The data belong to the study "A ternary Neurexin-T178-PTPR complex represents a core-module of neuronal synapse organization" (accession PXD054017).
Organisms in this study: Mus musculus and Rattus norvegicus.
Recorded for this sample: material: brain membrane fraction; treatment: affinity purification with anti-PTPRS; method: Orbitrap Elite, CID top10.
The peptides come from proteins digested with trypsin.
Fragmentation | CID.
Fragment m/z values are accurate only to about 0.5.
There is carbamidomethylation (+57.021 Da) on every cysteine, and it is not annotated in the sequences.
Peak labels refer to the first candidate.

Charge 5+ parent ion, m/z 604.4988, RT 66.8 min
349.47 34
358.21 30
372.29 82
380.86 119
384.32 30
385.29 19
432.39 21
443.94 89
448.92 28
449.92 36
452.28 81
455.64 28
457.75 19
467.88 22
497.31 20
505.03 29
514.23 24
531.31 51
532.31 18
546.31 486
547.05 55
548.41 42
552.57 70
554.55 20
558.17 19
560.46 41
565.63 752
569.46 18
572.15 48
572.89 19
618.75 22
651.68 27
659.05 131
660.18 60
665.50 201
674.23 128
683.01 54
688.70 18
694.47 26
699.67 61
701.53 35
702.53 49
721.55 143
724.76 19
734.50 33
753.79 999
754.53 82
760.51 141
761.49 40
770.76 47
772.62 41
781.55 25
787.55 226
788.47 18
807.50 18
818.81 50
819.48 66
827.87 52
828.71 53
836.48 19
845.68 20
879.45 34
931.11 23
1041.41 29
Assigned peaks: 572.15 -> y4 | 452.28 -> y7^2 +MAE | 665.50 -> y11^2 | 546.31 -> y14^3 +PPI | 931.11 -> y16^2 +SH | 659.05 -> y17^3 +L | 721.55 -> y19^3 +GM | 753.79 -> y20^3 +P | 787.55 -> y21^3 +T | 384.32 -> b3 +RIN | 531.31 -> b4 +F | 760.51 -> b6 +QT | 380.86 -> b6^2 | 532.31 -> b4+i | 761.49 -> b6+i
Match: RINFQTPGMLSHPPIPITDMAEHMER (confident)
Modifications: none | Elemental formula: C131H208N38O38S3 | Theoretical neutral mass: 3017.4674 Da | Matched intensity: 51% | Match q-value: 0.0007 | Observed mass: 3017.458 Da | Residues whose order the peaks leave open: R1-N3, G8-M9, S11-H12, P13-I15, P16-D19, M20-E22, H23-R26